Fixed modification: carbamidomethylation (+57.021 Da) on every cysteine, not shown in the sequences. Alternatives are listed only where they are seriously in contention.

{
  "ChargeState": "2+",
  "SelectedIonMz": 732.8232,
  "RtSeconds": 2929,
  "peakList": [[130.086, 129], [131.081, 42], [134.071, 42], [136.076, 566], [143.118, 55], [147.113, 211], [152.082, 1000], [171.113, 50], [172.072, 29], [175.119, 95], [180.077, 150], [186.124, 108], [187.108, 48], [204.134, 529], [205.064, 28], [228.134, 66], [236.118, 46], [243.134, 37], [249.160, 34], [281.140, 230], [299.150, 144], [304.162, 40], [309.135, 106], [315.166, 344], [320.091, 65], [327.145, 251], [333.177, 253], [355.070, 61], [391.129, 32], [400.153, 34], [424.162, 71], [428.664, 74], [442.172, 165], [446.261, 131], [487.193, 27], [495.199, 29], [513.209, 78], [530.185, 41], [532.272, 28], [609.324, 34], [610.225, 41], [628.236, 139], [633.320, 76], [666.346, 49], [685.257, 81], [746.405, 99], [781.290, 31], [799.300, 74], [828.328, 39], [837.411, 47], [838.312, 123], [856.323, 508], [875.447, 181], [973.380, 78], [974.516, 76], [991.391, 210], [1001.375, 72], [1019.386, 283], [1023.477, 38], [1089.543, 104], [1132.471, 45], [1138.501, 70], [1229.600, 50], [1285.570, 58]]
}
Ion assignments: 147.113 (y_1), 204.134 (y_2), 333.177 (y_3), 446.261 (y_4), 609.324 (y_5), 666.346 (y_6), 837.411 (y_8), 1023.477 (y_10), 1138.501 (y_11), 1285.570 (y_12), 180.077 (b_1), 327.145 (b_2), 442.172 (b_3), 513.209 (b_4), 628.236 (b_5), 685.257 (b_6), 799.300 (b_7), 400.153 (b_7^2), 856.323 (b_8), 428.664 (b_8^2), 1019.386 (b_9), 1132.471 (b_10), 130.086 (y_1-NH3), 186.124 (y_2-H2O), 187.108 (y_2-NH3), 315.166 (y_3-H2O), 309.135 (b_2-H2O), 424.162 (b_3-H2O), 495.199 (b_4-H2O), 610.225 (b_5-H2O), 781.290 (b_7-H2O), 838.312 (b_8-H2O), 1001.375 (b_9-H2O), 152.082 (a_1), 299.150 (a_2), 828.328 (a_8), 991.391 (a_9), 172.072 (internal-GN), 243.134 (internal-IE), 136.076 (imm. Y)
Candidate: (+42.01)-HFDADGNGYIEGK - 99%
Molecular formula: C64H89N17O23; Calculated mass: 1463.6317 Da; Bond coverage: 12 of 12; Protein match: Calretinin (CALB2, P22676); Location: 27-39; Taxon: Homo sapiens; Order taken from the database: none

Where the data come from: The sample was taken from Homo sapiens. The sample: clinical group: histologically normal; time: fetal; material: ovary; extract: SDS-PAGE gel protein fractionation; method: gel fractionation, LTQ Orbitrap Velos; fraction: 19. Protease for the digest: trypsin. Fragment ions were generated by HCD.